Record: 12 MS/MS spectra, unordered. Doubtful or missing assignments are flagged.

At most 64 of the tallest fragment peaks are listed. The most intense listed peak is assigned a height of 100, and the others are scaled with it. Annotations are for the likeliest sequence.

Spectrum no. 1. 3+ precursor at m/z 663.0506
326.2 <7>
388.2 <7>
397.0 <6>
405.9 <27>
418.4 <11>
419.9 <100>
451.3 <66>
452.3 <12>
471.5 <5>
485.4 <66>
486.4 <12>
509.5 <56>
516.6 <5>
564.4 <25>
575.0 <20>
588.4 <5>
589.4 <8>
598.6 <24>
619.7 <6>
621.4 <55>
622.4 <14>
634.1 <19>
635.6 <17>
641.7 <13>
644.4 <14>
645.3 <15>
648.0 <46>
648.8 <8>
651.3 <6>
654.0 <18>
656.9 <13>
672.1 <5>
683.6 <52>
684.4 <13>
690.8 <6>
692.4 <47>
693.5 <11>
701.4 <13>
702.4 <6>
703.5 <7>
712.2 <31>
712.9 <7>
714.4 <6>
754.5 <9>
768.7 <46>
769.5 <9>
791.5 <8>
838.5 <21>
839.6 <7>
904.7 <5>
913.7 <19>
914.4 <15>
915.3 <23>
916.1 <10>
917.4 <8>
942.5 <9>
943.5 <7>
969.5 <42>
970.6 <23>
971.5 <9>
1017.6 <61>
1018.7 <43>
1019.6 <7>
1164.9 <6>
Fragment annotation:
m/z 418.4: b1
m/z 419.9: b5++
m/z 451.3: y1
m/z 452.3: y1 isotope
m/z 485.4: b6++
m/z 509.5: y7++
m/z 564.4: y2
m/z 575.0: y8++
m/z 589.4: b8-H2O++
m/z 598.6: b8++
m/z 621.4: y3
m/z 622.4: y3 isotope
m/z 644.4: b3
m/z 648.0: b9++
m/z 656.9: prec-H2O+++
m/z 672.1: y10++
m/z 683.6: b10++
m/z 692.4: y4
m/z 693.5: y4 isotope
m/z 701.4: b4
m/z 702.4: b4 isotope
m/z 712.2: b11++
m/z 768.7: b12++
m/z 791.5: y5
m/z 838.5: b5
m/z 839.6: b5 isotope
m/z 969.5: b6
m/z 970.6: b6 isotope
m/z 1017.6: y7
m/z 1018.7: y7 isotope
Suggested sequence: [TMTpro]-LPEGHMPEVAGLK[TMTpro] selected as M+1
Estimated confidence: 0.99
Alternatives: nothing close
Chemical formula: C77[13C]14H150N18[15N]4O24S
Monoisotopic mass: 1985.1265 Da

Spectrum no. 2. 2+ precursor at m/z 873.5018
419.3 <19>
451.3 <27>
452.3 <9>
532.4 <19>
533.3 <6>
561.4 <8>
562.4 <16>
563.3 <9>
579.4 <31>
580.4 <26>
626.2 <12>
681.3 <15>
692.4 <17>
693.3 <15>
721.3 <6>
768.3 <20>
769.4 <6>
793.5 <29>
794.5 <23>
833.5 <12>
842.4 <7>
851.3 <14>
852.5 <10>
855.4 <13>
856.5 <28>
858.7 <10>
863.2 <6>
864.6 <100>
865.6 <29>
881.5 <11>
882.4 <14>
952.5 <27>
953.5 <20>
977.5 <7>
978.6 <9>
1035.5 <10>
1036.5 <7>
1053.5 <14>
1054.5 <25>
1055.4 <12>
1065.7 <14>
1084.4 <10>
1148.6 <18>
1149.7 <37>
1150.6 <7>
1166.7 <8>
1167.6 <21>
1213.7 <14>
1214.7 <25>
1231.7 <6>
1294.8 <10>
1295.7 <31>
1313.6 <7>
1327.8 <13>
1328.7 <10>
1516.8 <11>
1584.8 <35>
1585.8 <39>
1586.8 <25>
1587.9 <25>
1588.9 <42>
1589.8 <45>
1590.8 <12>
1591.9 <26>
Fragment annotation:
m/z 419.3: b1
m/z 451.3: y1
m/z 452.3: y1 isotope
m/z 532.4: b2
m/z 533.3: b2 isotope
m/z 561.4: y2-H2O
m/z 562.4: y2-NH3
m/z 579.4: y2
m/z 681.3: b3
m/z 692.4: y3
m/z 768.3: b4
m/z 769.4: b4 isotope
m/z 793.5: y4
m/z 881.5: b5
m/z 952.5: b6
m/z 953.5: b6 isotope
m/z 977.5: y6
m/z 1035.5: b7-H2O
m/z 1053.5: b7
m/z 1148.6: b8-H2O
m/z 1149.7: b8-NH3
m/z 1150.6: b8-NH3 isotope
m/z 1166.7: b8
m/z 1213.7: y8
m/z 1294.8: b9
Suggested sequence: [TMTpro]-NIC[Methylthio]SLATIQK[TMTpro] selected as M+1
Estimated confidence: 0.98
Alternatives: nothing close
Chemical formula: C63[13C]14H135N15[15N]4O21S2
Monoisotopic mass: 1743.9872 Da

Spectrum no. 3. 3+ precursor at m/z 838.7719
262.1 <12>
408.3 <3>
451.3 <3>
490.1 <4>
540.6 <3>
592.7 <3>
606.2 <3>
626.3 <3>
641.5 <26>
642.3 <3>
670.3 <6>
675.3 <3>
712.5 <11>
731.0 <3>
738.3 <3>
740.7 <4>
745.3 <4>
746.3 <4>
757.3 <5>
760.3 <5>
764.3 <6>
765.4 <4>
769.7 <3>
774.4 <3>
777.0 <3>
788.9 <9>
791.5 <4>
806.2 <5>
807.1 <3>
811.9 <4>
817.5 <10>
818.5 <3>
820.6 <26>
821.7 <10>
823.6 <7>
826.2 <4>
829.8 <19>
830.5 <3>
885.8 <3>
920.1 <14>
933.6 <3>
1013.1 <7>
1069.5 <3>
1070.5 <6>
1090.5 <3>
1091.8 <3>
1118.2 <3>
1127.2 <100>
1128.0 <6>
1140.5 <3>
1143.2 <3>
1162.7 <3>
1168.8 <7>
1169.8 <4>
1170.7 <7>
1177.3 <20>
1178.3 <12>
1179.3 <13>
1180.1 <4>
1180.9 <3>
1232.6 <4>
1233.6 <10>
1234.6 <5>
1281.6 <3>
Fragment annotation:
m/z 262.1: y2
m/z 490.1: y4
m/z 641.5: b6++
m/z 712.5: b8++
m/z 791.5: b10++
m/z 920.1: b13++
m/z 933.6: y9
m/z 1013.1: b15++
m/z 1127.2: b17++
m/z 1162.7: y12
m/z 1170.7: b18++
m/z 1233.6: y13
m/z 1234.6: y13 isotope
m/z 1281.6: b6
Suggested sequence: [TMTpro]-GNEK[TMTpro]EDAAGTSGLGELN[Deamidated]SR
Estimated confidence: 0.98
Alternatives: nothing close
Chemical formula: C91[13C]14H174N26[15N]4O40
Monoisotopic mass: 2513.2855 Da
Precursor mass error: +3.3 ppm

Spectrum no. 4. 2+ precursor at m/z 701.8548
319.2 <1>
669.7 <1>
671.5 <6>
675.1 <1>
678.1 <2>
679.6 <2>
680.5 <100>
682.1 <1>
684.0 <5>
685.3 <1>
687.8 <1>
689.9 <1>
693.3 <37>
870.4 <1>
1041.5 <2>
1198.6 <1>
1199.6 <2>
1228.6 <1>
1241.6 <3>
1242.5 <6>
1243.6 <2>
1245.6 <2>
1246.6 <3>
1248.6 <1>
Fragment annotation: -
Suggested sequence: unknown

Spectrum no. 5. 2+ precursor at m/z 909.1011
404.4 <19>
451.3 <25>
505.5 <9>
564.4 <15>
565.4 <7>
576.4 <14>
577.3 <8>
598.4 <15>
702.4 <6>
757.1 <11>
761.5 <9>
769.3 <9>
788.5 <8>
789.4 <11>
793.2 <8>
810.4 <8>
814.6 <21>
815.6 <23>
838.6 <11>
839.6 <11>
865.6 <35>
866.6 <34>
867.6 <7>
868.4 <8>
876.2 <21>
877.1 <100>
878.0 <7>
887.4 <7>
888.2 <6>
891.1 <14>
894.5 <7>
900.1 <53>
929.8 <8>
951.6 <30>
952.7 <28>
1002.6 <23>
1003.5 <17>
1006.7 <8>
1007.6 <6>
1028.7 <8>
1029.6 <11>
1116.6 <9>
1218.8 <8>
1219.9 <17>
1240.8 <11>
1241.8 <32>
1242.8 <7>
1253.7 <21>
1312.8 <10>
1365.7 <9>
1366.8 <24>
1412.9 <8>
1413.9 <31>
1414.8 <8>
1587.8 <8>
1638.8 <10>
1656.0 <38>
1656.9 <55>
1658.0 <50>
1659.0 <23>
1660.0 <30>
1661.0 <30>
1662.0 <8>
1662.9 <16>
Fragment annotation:
m/z 451.3: y1
m/z 598.4: y2
m/z 810.4: a2
m/z 838.6: b2
m/z 865.6: y5
m/z 951.6: b3
m/z 1218.8: b6
m/z 1365.7: b7
Suggested sequence: [TMTpro]-TK[TMTpro]IPAVFK[TMTpro] selected as M+1
Estimated confidence: 0.45
Alternatives: nothing close

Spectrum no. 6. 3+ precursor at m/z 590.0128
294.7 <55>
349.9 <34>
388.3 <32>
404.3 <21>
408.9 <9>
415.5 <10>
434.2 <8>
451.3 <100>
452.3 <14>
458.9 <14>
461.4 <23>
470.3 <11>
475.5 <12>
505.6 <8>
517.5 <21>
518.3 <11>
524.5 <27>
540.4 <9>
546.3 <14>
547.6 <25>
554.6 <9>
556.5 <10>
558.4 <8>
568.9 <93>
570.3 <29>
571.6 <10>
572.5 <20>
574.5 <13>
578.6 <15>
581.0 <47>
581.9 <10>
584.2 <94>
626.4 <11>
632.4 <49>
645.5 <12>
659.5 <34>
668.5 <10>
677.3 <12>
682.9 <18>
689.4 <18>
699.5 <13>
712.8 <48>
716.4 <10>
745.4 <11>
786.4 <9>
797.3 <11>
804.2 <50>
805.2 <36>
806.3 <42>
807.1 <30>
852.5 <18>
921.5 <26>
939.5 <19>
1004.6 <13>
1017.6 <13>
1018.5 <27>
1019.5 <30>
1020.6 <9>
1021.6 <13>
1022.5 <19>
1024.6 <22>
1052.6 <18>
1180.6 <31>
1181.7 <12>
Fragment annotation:
m/z 294.7: y2++
m/z 404.3: b1
m/z 415.5: y4++
m/z 451.3: y1
m/z 452.3: y1 isotope
m/z 458.9: y5++
m/z 461.4: b6-H2O++
m/z 470.3: b6++
m/z 540.4: y6++
m/z 568.9: y7++
m/z 584.2: prec-H2O+++
m/z 626.4: y8++
m/z 632.4: b3
m/z 659.5: b9++
m/z 682.9: y9++
m/z 689.4: b4
m/z 699.5: y3-NH3
m/z 716.4: y3
m/z 852.5: b5
m/z 921.5: b6-H2O
m/z 939.5: b6
m/z 1052.6: b7
m/z 1180.6: b8
m/z 1181.7: b8 isotope
Suggested sequence: [TMTpro]-VLN[Deamidated]GYSLQHK[TMTpro]
Estimated confidence: 0.99
Alternatives: nothing close
Chemical formula: C68[13C]14H132N16[15N]4O22
Monoisotopic mass: 1767.0176 Da
Precursor mass error: -0.6 ppm

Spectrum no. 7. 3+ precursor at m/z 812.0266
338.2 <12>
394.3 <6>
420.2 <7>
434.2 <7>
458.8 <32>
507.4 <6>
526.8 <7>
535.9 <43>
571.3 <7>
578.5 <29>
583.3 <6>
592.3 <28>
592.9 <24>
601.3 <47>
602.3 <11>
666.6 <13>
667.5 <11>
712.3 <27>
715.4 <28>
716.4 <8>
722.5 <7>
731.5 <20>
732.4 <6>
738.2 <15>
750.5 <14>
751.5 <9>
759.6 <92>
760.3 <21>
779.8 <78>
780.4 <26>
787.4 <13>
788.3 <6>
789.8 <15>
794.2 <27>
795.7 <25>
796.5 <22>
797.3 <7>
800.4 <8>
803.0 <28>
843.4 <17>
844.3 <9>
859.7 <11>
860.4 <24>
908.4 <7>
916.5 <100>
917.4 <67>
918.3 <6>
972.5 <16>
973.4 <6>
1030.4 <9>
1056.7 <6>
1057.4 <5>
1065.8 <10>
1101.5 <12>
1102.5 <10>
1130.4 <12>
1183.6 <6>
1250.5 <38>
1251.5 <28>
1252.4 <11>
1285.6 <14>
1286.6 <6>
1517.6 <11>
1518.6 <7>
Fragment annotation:
m/z 394.3: b4++
m/z 434.2: b1
m/z 458.8: b5++
m/z 507.4: b6++
m/z 535.9: b7++
m/z 571.3: b2
m/z 583.3: y5-H2O
m/z 592.3: b8++
m/z 601.3: y5
m/z 602.3: y5 isotope
m/z 715.4: y6
m/z 716.4: y6 isotope
m/z 722.5: b10-H2O++
m/z 731.5: b10++
m/z 750.5: y13-H2O++
m/z 759.6: y13++
m/z 787.4: b4
m/z 788.3: b4 isotope
m/z 795.7: b11++
m/z 843.4: y7
m/z 844.3: y7 isotope
m/z 859.7: b12++
m/z 916.5: b5
m/z 917.4: b5 isotope
m/z 972.5: y8
m/z 973.4: y8 isotope
m/z 1030.4: b15++
m/z 1056.7: b16-H2O++
m/z 1065.8: b16++
m/z 1101.5: y9
m/z 1102.5: y9 isotope
m/z 1130.4: b17++
m/z 1183.6: b8
m/z 1250.5: y10
m/z 1251.5: y10 isotope
m/z 1517.6: y13
m/z 1518.6: y13 isotope
Suggested sequence: [TMTpro]-EHSEEPGIC[Methylthio]EEQNPEAER selected as M+1
Estimated confidence: 0.95
Alternatives: nothing close
Chemical formula: C92[13C]7H154N26[15N]2O39S2
Monoisotopic mass: 2432.0545 Da

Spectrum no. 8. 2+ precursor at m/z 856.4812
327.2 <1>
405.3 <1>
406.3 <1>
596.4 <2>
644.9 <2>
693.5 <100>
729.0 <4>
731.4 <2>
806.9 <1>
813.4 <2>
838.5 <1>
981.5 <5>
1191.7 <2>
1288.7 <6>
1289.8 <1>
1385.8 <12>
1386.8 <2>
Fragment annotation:
m/z 327.2: b4
m/z 644.9: y10++
m/z 693.5: y11++
m/z 729.0: y12++
m/z 731.4: b8
m/z 981.5: y7
m/z 1288.7: y10
m/z 1289.8: y10 isotope
m/z 1385.8: y11
m/z 1386.8: y11 isotope
Suggested sequence: SPAAPPPLPTTSSGK[TMTpro]
Estimated confidence: 0.90
Alternatives: nothing close
Chemical formula: C70[13C]7H127N17[15N]2O24
Monoisotopic mass: 1710.9477 Da
Precursor mass error: +0.1 ppm

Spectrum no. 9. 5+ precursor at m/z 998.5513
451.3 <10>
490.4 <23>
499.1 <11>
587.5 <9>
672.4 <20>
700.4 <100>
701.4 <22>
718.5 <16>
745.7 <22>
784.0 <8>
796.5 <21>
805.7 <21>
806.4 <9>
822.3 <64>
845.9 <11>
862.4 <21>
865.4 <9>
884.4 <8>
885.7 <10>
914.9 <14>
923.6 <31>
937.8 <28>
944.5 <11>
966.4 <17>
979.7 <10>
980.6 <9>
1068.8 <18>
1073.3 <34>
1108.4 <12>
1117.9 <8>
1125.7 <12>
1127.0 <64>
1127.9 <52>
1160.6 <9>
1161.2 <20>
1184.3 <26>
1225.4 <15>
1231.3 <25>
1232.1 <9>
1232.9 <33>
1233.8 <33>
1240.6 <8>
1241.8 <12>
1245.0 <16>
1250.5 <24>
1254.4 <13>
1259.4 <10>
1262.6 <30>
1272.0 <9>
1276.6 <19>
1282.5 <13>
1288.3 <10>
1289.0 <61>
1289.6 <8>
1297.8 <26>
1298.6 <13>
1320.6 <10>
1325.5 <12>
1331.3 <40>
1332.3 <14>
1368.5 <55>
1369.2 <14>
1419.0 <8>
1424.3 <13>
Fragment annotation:
m/z 451.3: y1
m/z 490.4: b2
m/z 587.5: b3
m/z 700.4: b4
m/z 701.4: b4 isotope
m/z 718.5: y4
m/z 784.0: y19-H2O+++
m/z 805.7: y5 or b13++
m/z 822.3: y20+++
m/z 862.4: y6
m/z 884.4: b6
m/z 979.7: b7-H2O
m/z 1125.7: b8
m/z 1127.0: y26+++ or b16++
m/z 1184.3: y19++
m/z 1232.9: y20++
m/z 1262.6: b19++
m/z 1297.8: b10
m/z 1298.6: b10 isotope
m/z 1331.3: y32+++
m/z 1368.5: y23++
Suggested sequence: [TMTpro]-NAPLPSLQN[Deamidated]GPNTPNK[TMTpro]PSSPPPPQQFVVQHSLFGSPVAK[TMTpro] selected as M+1
Estimated confidence: 0.85
Alternatives: nothing close
Chemical formula: C208[13C]21H359N53[15N]6O64
Monoisotopic mass: 4986.7178 Da

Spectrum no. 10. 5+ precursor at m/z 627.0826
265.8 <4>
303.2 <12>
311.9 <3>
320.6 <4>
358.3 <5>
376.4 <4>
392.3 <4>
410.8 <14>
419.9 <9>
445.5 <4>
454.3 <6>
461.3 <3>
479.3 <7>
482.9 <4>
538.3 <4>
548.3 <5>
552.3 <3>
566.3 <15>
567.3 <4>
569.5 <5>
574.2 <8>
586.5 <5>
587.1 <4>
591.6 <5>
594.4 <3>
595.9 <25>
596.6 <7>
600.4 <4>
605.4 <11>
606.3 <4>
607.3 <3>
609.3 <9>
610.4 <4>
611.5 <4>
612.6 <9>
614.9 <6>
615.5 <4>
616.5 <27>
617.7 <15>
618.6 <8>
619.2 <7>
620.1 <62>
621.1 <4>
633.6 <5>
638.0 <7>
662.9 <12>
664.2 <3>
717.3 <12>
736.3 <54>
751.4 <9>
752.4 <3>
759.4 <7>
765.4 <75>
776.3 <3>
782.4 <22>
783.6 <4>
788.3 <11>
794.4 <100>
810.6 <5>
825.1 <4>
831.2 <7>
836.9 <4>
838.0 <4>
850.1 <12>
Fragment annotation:
m/z 392.3: b1
m/z 419.9: b6++
m/z 461.3: b2-H2O
m/z 479.3: b2
m/z 538.3: a3
m/z 548.3: b3-H2O
m/z 566.3: b3
m/z 605.4: b4-H2O
m/z 606.3: b4-H2O isotope
m/z 662.9: y19+++
m/z 717.3: y20+++
m/z 736.3: y21+++
m/z 751.4: b5
m/z 752.4: b5 isotope
m/z 765.4: y22+++
m/z 794.4: y23+++
Suggested sequence: [TMTpro]-SSSGQSSGYTQHGSGSGHSSSYEQHGSR selected as M+1
Estimated confidence: 0.98
Alternatives: nothing close
Chemical formula: C119[13C]7H189N41[15N]2O51
Monoisotopic mass: 3129.3693 Da

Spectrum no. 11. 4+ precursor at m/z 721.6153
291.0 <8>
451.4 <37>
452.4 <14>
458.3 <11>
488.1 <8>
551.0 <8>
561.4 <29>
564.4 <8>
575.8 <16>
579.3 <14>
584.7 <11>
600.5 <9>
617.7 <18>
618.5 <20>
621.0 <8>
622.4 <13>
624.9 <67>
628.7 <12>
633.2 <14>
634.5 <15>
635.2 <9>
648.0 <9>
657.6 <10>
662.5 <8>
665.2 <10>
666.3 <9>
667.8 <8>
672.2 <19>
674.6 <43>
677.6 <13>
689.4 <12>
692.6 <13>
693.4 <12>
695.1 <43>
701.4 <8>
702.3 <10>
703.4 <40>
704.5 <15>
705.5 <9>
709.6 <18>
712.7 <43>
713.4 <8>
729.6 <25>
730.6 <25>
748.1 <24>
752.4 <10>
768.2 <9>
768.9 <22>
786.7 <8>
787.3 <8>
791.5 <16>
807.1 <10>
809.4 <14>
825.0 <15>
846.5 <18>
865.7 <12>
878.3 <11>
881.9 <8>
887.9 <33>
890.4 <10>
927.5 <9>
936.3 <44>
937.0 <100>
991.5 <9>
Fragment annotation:
m/z 674.6: b11++
m/z 695.1: y14++
m/z 729.6: y7
m/z 825.0: y16++ or b14-H2O++
m/z 881.9: y17++
Suggested sequence: [TMTpro]-TGGTVSDQALLFGDDDAGEGPSSLIR selected as M+1
Estimated confidence: 0.99
Alternatives: nothing close
Chemical formula: C116[13C]7H197N31[15N]2O46
Monoisotopic mass: 2881.4266 Da

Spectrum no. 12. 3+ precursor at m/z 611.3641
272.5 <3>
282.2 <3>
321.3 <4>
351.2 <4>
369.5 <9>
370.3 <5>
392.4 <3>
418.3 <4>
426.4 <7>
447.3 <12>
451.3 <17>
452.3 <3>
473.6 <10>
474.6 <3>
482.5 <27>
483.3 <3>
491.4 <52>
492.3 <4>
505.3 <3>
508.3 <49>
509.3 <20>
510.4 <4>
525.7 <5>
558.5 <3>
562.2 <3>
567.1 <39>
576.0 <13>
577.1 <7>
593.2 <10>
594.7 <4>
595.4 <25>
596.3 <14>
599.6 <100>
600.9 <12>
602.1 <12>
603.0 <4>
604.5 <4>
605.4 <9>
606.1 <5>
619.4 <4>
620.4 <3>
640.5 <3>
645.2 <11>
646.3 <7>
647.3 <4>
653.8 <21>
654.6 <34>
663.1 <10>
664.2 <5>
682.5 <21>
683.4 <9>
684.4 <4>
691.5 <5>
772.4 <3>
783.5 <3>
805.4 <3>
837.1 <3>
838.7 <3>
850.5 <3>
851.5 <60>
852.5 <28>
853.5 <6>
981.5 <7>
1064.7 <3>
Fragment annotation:
m/z 426.4: b6++
m/z 447.3: b2
m/z 451.3: y1
m/z 452.3: y1 isotope
m/z 482.5: y7-H2O++
m/z 491.4: y7++
m/z 508.3: y2
m/z 509.3: y2 isotope
m/z 567.1: b9-H2O++
m/z 576.0: b9++
m/z 595.4: y3
m/z 605.4: prec-H2O+++
m/z 619.4: b10++
m/z 645.2: y10++
m/z 653.8: b11-H2O++
m/z 663.1: b11++
m/z 682.5: y4
m/z 683.4: y4 isotope
m/z 691.5: b12++
m/z 783.5: y5
m/z 851.5: b6
m/z 852.5: b6 isotope
m/z 981.5: y7
Suggested sequence: [TMTpro]-AAPPPLPTTSSGK[TMTpro]
Estimated confidence: 0.99
Alternatives: nothing close
Chemical formula: C70[13C]14H140N16[15N]4O24
Monoisotopic mass: 1831.0700 Da
Precursor mass error: +0.2 ppm

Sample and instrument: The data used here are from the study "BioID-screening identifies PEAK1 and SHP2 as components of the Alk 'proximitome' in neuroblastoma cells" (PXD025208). Origin (species): Homo sapiens. The study used BioID proximity labelling to identify proteins near the receptor tyrosine kinase ALK in neuroblastoma cells. Cells expressing inducible ALK-BirA* fusions were stimulated with ALKAL ligands with or without the ALK inhibitor lorlatinib. Biotinylated proteins were pulled down and quantified by TMT multiplexing. Sample conditions: strain: neuroblastoma cell line expressing inducible ALK-BirA*; material: cells; extract: streptavidin pull-down of biotinylated proteins. Protease: trypsin. Data were collected with CID fragmentation on Orbitrap Fusion Lumos. Expect fragment mass errors of up to 0.5 m/z.